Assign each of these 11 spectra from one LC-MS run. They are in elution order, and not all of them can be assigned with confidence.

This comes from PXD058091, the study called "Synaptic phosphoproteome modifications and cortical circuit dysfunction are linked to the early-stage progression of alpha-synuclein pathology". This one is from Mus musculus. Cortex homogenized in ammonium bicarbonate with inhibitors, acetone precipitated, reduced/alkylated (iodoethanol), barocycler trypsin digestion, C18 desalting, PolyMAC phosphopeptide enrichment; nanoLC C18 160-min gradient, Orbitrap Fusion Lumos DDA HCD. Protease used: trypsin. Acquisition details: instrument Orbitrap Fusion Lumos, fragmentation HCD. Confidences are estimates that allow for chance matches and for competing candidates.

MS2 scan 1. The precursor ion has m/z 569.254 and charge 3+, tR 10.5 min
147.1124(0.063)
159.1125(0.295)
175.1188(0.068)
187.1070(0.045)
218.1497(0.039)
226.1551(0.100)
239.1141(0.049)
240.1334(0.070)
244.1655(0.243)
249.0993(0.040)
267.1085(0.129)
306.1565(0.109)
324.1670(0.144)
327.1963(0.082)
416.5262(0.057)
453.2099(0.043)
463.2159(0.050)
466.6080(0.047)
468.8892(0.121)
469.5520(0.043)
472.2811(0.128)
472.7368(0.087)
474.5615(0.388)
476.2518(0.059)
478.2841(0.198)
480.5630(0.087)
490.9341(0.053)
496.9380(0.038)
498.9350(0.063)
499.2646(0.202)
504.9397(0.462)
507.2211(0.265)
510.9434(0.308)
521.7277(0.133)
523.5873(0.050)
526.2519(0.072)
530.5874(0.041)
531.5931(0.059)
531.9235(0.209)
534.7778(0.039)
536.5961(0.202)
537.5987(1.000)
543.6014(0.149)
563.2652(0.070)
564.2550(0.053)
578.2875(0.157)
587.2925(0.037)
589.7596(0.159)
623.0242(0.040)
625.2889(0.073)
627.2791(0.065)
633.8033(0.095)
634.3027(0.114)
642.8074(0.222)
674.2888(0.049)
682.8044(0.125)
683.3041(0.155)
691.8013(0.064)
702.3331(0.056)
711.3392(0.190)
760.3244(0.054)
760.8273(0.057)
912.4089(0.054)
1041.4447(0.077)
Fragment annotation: 147.11 [y_1+ +K], 244.17 [y_2+ +P], 627.28 [y_10++], 691.80 [y_11++ +E], 760.32 [y_12++ +H], 507.22 [y_12+++], 187.11 [b_2+ +SV], 324.17 [b_3+ +H], 453.21 [b_4+ +E], 226.16 [y_2-H2O+], 476.25 [y_4-H3PO4+], 534.78 [y_9-H3PO4++], 578.29 [y_10-H3PO4++], 642.81 [y_11-H3PO4++], 711.34 [y_12-H3PO4++], 306.16 [b_3-H2O+], 682.80 [b_12-H3PO4++], 159.11 [a_2+], 536.60 [precursor-H3PO4+++], 683.30 [b_12-H3PO4++ M+1], 760.83 [y_12++ M+1]
Top hit: SVHESGQNHRYS[Phospho]PK, probability 99%
Formula: C68H105N24O26P
Theoretical neutral mass: 1704.7369 Da
Organism: Mus musculus

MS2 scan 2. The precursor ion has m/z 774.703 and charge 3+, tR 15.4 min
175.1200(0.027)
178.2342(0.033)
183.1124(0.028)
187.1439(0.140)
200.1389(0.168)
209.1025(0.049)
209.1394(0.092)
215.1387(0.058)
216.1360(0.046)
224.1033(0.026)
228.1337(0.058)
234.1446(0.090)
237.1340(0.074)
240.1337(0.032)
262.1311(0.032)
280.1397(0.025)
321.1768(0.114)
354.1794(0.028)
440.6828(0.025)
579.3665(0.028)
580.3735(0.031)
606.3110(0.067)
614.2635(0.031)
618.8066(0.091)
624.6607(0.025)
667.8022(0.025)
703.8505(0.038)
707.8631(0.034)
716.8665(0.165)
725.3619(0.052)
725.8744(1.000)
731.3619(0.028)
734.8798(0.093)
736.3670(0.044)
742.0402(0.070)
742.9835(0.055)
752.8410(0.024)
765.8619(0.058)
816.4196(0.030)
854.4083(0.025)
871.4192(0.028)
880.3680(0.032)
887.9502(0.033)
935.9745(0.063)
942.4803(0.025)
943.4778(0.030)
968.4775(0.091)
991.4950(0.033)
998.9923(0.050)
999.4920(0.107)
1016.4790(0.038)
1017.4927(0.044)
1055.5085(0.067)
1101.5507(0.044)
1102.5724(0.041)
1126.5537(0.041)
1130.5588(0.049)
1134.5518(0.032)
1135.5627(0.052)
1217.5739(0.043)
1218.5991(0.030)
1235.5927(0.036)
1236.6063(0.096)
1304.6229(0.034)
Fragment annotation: 606.31 [y_5+], 871.42 [y_7+ +QH], 968.48 [y_8+ +P], 1055.51 [y_9+ +S], 1126.55 [y_10+ +A], 731.36 [y_13++ +PTH], 935.97 [y_17++], 228.13 [b_2+ +NL], 725.36 [y_6-H2O+], 854.41 [y_7-NH3+], 765.86 [y_14-H2O++], 998.99 [y_19-H3PO4++], 354.18 [b_4-H3PO4+], 200.14 [a_2+], 742.04 [precursor-H3PO4+++], 999.49 [y_19-H3PO4++ M+1]
Top hit: NLGS[Phospho]PPKSPTHASPQHTQTEK, probability 70%; NLGSPPKS[Phospho]PTHASPQHTQTEK, probability 20%
The doubt is over which residue is modified.
Organism: Mus musculus

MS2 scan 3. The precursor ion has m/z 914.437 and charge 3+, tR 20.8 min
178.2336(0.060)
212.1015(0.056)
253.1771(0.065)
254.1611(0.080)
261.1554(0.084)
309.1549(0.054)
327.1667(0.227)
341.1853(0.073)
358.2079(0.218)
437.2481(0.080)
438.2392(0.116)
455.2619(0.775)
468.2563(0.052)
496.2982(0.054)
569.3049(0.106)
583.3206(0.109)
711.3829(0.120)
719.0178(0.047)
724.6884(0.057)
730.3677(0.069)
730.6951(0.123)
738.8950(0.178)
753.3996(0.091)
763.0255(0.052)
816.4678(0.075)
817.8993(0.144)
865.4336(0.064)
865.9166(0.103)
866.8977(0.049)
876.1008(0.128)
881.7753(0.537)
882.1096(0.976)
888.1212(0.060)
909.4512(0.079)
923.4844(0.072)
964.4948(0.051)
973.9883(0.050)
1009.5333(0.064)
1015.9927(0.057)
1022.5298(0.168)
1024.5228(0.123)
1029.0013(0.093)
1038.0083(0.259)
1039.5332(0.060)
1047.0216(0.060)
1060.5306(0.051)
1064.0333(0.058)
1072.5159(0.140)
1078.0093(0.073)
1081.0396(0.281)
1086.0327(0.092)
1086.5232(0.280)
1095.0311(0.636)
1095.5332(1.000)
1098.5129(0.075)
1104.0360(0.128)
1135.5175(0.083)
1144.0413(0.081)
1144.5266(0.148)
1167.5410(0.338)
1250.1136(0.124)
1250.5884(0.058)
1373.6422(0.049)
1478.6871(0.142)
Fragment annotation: 261.16 [y_2+ +NK], 358.21 [y_3+ +P], 455.26 [y_4+ +P], 569.30 [y_5+ +N], 1009.53 [y_9+], 583.32 [y_10++ +R], 738.90 [y_13++ +PVD], 254.16 [b_2+ +RP], 496.30 [b_4+ +NK], 753.40 [b_6+ +QE], 1098.51 [b_9+ +ESE], 866.90 [b_14++], 341.19 [y_3-NH3+], 437.25 [y_4-H2O+], 438.24 [y_4-NH3+], 1167.54 [b_10-H3PO4+], 1478.69 [b_13-H3PO4+], 817.90 [b_14-H3PO4++], 1038.01 [b_18-H3PO4++], 1078.01 [b_18-H2O++], 1095.03 [b_19-H3PO4++], 1135.52 [b_19-NH3++], 881.78 [precursor-H3PO4+++], 212.10 [int PN], 309.15 [int NPP], 468.26 [int PNKQ], 882.11 [precursor-H3PO4+++ M+1], 1095.53 [b_19-H3PO4++ M+1]
Top hit: RPNKQEESES[Phospho]PVDRPLTENPPNK, probability 95%
Formula: C111H182N35O44P
Theoretical neutral mass: 2740.2818 Da
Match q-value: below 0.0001
Organism: Mus musculus

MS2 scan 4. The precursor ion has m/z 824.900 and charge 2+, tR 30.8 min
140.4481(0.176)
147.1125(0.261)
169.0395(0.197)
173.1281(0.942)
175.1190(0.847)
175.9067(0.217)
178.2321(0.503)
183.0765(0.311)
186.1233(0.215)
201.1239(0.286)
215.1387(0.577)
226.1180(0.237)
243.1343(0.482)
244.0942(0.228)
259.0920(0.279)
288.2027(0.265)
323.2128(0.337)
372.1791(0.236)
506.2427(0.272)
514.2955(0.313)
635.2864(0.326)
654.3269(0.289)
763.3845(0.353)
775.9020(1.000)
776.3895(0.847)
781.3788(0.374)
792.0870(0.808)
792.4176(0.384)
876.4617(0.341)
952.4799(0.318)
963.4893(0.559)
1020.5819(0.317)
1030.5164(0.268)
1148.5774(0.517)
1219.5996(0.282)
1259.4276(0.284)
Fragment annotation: 175.12 [y_1+ +R], 506.24 [y_4+ +EMA], 635.29 [y_5+ +E], 763.38 [y_6+ +K], 876.46 [y_7+ +L], 963.49 [y_8+ +S], 1148.58 [y_10+ +GQ], 243.13 [b_2+ +LE], 372.18 [b_3+ +E], 215.14 [a_2+]
Top hit: LEEEGQSLKEEMAR, probability 99%
Formula: C67H113N19O27S
Theoretical neutral mass: 1647.7774 Da
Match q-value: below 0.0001
Organism: Mus musculus

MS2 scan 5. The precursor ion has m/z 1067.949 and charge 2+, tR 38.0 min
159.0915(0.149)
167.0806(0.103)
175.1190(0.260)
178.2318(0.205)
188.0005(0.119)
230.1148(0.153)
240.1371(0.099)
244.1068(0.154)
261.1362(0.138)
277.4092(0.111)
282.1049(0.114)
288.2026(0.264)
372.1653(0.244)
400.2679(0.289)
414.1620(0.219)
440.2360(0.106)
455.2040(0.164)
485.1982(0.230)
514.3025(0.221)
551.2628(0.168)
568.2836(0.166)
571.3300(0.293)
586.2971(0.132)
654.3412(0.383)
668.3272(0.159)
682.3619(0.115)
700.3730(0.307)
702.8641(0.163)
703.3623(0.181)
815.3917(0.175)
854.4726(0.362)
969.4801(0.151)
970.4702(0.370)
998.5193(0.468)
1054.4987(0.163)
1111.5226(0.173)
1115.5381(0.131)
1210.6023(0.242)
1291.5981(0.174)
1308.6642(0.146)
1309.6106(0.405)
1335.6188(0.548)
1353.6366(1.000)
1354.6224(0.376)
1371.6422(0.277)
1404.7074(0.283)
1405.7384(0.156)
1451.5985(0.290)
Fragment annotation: 175.12 [y_1+ +R], 400.27 [y_3+ +PK], 514.30 [y_4+ +N], 571.33 [y_5+ +G], 700.37 [y_6+ +E], 815.39 [y_7+ +D], 244.11 [b_2+ +WG], 372.17 [b_3+ +Q], 586.30 [b_5+ +TL], 682.36 [y_6-H2O+], 1451.60 [y_13-H3PO4+], 455.20 [b_4-H2O+], 568.28 [b_5-H2O+], 159.09 [immonium W]
Top hit: WGQTLPTTSS[Phospho]T[Phospho]DEGNPKR, probability 10%; WGQT[Phospho]LPTTSST[Phospho]DEGNPKR, probability 10%; WGQTLPTTS[Phospho]S[Phospho]TDEGNPKR, probability 10%; WGQTLPTTS[Phospho]ST[Phospho]DEGNPKR, probability 10%
The doubt is over which residue is modified.

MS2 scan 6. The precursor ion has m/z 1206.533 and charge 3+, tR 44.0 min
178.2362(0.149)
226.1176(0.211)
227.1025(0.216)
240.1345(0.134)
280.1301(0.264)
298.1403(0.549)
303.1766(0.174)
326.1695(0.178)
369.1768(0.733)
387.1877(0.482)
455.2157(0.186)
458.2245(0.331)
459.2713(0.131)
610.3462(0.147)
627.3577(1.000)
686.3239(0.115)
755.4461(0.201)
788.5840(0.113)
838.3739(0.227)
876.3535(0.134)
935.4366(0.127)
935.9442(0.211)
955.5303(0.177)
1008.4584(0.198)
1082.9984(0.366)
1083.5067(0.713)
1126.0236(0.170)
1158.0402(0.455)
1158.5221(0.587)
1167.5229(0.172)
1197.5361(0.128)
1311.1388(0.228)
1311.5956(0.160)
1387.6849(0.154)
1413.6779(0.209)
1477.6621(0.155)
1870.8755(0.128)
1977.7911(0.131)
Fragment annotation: 303.18 [y_2+ +QR], 459.27 [y_4+ +GV], 627.36 [y_6+ +PA], 755.45 [y_7+ +K], 955.53 [y_9+ +EA], 1083.00 [y_21++], 387.19 [b_4+], 458.22 [b_5+ +A], 298.14 [b_3-H2O+], 369.18 [b_4-H2O+], 226.12 [int PQ], 227.10 [int EP], 326.17 [int PEV], 455.22 [int EPEV], 1083.51 [y_21++ M+1]
Top hit: [Acetyl]-ATTAASSAS[Phospho]EPEVEPQAGPEAEGEEDEAKPAGVQR, probability 30%; [Acetyl]-ATTAASS[Phospho]ASEPEVEPQAGPEAEGEEDEAKPAGVQR, probability 20%; [Acetyl]-ATTAAS[Phospho]SASEPEVEPQAGPEAEGEEDEAKPAGVQR, probability 5%
The doubt is over which residue is modified.

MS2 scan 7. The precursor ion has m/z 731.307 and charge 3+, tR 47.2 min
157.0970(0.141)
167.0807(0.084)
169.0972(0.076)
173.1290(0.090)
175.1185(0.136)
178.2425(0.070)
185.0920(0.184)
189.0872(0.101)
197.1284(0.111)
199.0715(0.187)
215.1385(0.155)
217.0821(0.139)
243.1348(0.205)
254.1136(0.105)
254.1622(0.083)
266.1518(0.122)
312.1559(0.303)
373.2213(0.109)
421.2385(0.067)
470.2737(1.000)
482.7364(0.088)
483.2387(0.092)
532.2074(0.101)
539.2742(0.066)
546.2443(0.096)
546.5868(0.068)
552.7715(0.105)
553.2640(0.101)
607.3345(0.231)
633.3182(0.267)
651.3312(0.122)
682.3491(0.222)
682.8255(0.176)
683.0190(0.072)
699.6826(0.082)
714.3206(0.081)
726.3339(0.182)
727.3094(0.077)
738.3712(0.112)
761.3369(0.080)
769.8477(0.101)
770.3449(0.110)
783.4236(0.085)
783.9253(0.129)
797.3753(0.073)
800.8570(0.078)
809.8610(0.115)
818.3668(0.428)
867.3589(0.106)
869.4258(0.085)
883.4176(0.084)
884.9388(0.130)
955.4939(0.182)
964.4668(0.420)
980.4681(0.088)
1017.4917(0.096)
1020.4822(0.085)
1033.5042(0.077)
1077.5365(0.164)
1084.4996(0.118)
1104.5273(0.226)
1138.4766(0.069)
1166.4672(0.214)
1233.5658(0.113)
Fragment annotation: 175.12 [y_1+ +R], 373.22 [y_3+ +PT], 470.27 [y_4+ +P], 607.33 [y_5+ +H], 738.37 [y_6+ +M], 964.47 [y_8+ +PE], 482.74 [y_8++], 867.36 [y_15++], 217.08 [b_2+ +ES], 1033.50 [y_9-H3PO4+], 1104.53 [y_10-H3PO4+], 552.77 [y_10-H3PO4++], 1233.57 [y_11-H3PO4+], 726.33 [y_13-H3PO4++], 769.85 [y_14-H3PO4++], 818.37 [y_15-H3PO4++], 199.07 [b_2-H2O+], 312.16 [b_3-H2O+], 189.09 [a_2+], 157.10 [int PS-CO], 167.08 [int PS-H2O], 185.09 [int PS], 215.14 [int LE-CO], 243.13 [int LE], 532.21 [int PSSME], 483.24 [y_8++ M+1], 770.34 [y_14-H3PO4++ M+1]
Top hit: ESLEPSSMEAS[Phospho]PEMHPPTR, probability 99%
Formula: C87H139N24O36PS2
Theoretical neutral mass: 2190.8963 Da
Organism: Mus musculus

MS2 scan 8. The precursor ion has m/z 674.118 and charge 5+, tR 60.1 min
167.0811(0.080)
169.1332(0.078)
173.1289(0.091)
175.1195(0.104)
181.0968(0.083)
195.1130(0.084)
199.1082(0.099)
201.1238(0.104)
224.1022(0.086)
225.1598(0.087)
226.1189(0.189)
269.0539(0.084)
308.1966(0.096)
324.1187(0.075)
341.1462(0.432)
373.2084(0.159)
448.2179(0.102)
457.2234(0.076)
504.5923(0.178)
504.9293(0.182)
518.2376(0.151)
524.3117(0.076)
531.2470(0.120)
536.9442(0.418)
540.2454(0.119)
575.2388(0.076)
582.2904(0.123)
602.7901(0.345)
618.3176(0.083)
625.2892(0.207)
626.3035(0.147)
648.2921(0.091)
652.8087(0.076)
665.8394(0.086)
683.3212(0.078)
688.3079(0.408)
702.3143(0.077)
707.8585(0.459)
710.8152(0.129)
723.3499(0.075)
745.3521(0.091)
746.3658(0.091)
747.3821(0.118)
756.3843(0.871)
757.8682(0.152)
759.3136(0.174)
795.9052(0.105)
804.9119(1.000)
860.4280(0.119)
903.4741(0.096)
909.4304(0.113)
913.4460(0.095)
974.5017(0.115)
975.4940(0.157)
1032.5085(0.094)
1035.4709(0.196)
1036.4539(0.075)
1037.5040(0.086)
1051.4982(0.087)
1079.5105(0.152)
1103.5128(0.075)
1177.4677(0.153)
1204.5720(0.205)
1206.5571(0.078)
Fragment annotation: 913.45 [y_7+], 457.22 [y_7++], 1204.57 [y_10+ +PGH], 602.79 [y_10++], 707.86 [y_12++ +PL], 756.38 [y_13++ +P], 504.59 [y_13+++], 804.91 [y_14++ +P], 536.94 [y_14+++], 269.05 [b_2+ +TS[Phospho]], 1177.47 [b_10+], 759.31 [b_13++ +PQD], 448.22 [y_7-H2O++], 747.38 [y_13-H2O++], 795.91 [y_14-H2O++], 860.43 [y_15-NH3++], 540.25 [b_10-H3PO4++], 652.81 [b_12-H3PO4++], 195.11 [int PP], 226.12 [int PQ], 308.20 [int PPL], 341.15 [int PQD], 582.29 [int PQDLQ], 504.93 [y_13+++ M+1]
Top hit: TS[Phospho]PGEERGPWPQDLQPPPLPGHHKDEQEK, probability 65%; T[Phospho]SPGEERGPWPQDLQPPPLPGHHKDEQEK, probability 25%
The doubt is over which residue is modified.
Organism: Mus musculus

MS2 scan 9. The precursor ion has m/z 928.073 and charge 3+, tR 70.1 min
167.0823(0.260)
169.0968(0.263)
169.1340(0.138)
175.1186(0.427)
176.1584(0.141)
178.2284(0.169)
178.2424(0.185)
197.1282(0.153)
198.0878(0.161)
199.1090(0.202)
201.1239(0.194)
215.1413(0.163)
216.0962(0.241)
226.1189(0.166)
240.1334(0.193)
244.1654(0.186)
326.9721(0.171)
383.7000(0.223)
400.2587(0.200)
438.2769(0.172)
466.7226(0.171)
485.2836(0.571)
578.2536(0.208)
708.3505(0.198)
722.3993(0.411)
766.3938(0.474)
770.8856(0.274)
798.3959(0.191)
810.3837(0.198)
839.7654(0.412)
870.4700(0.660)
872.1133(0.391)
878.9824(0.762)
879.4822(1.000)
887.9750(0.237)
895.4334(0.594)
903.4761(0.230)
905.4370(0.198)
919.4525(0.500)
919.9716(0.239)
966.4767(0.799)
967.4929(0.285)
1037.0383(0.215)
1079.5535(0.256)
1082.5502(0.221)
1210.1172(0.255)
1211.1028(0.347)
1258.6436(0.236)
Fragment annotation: 175.12 [y_1+ +R], 485.28 [y_4+ +PNV], 766.39 [y_7+ +GSH], 383.70 [y_7++], 895.43 [y_8+ +E], 966.48 [y_9+ +A], 1079.55 [y_10+ +I], 199.11 [b_2+ +TP], 578.25 [b_10++]
Top hit: TPSELHNDNFS[Phospho]LS[Phospho]TIAEGSHPNVR, probability 25%; TPSELHNDNFSLS[Phospho]T[Phospho]IAEGSHPNVR, probability 15%; TPSELHNDNFS[Phospho]LST[Phospho]IAEGSHPNVR, probability 10%; TPS[Phospho]ELHNDNFS[Phospho]LSTIAEGSHPNVR, probability 10%
The doubt is over which residue is modified.

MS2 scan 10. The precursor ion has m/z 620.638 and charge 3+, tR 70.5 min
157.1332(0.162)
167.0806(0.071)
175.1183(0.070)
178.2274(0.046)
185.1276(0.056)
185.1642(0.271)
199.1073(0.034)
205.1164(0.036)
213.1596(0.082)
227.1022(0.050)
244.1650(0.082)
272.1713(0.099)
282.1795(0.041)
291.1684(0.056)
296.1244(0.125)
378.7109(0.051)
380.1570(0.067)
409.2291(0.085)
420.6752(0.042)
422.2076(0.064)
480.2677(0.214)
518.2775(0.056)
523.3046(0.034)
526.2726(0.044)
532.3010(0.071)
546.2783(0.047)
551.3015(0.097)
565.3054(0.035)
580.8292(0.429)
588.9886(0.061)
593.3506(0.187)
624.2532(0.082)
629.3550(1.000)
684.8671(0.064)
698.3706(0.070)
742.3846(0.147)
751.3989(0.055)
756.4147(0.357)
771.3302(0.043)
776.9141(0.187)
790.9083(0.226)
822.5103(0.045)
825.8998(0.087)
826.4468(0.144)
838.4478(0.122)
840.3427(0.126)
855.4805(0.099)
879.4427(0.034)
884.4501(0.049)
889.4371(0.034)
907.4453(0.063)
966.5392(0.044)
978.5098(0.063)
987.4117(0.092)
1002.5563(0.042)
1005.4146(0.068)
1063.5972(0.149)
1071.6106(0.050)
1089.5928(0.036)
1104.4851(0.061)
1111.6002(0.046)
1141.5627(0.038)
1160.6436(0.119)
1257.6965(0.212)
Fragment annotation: 175.12 [y_1+ +R], 272.17 [y_2+ +P], 409.23 [y_3+ +H], 205.12 [y_3++], 480.27 [y_4+ +A], 593.35 [y_5+ +L], 756.41 [y_6+ +Y], 378.71 [y_6++], 855.48 [y_7+ +V], 1002.56 [y_8+ +F], 1089.59 [y_9+ +S], 624.25 [b_5+], 1005.41 [b_8+ +FSF], 1104.49 [b_9+ +V], 838.45 [y_7-NH3+], 526.27 [b_5-H3PO4+], 840.34 [b_7-H2O+], 420.68 [b_7-H2O++], 907.45 [b_8-H3PO4+], 987.41 [b_8-H2O+]
Top hit: RAS[Phospho]TQFSFVYLAHPR, probability 65%; RAST[Phospho]QFSFVYLAHPR, probability 35%
The doubt is over which residue is modified.
Organism: Mus musculus

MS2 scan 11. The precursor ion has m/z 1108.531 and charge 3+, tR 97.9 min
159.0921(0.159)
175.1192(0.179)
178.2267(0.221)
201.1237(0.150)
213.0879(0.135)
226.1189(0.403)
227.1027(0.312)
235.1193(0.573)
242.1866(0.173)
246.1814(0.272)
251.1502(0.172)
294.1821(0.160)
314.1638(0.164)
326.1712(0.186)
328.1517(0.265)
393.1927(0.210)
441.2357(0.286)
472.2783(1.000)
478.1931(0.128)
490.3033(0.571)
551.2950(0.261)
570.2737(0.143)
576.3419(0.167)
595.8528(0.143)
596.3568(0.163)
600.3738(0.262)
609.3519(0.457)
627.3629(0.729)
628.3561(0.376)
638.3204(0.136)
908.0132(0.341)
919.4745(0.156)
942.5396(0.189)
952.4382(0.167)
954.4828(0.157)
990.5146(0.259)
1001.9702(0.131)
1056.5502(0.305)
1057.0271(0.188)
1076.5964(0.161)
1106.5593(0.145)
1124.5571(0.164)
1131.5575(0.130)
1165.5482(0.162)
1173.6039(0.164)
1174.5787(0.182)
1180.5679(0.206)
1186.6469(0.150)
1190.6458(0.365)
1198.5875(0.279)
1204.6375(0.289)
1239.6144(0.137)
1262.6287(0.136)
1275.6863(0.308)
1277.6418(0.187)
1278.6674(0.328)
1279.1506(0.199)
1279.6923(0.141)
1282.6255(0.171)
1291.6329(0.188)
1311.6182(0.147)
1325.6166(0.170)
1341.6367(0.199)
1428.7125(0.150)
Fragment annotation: 576.34 [y_6+], 919.47 [y_9+ +DEV], 990.51 [y_10+ +A], 1204.64 [y_12+ +TL], 1275.69 [y_13+ +A], 251.15 [b_2+ +HL], 551.30 [b_5+ +SNV], 638.32 [b_6+ +S], 1198.59 [b_12+], 201.12 [y_2-NH3+], 472.28 [y_5-NH3+], 1186.65 [y_12-H2O+], 952.44 [b_10-H2O+], 1180.57 [b_12-H2O+], 1311.62 [b_13-H2O+], 1325.62 [b_26-H3PO4++]
Top hit: HLSNVSSTGSIDMVDS[Phospho]PQLATLADEVSASLAK, probability 40%; HLSNVSS[Phospho]TGSIDMVDSPQLATLADEVSASLAK, probability 20%; HLSNVSSTGS[Phospho]IDMVDSPQLATLADEVSASLAK, probability 10%; HLSNVSST[Phospho]GSIDMVDSPQLATLADEVSASLAK, probability 10%
The doubt is over which residue is modified.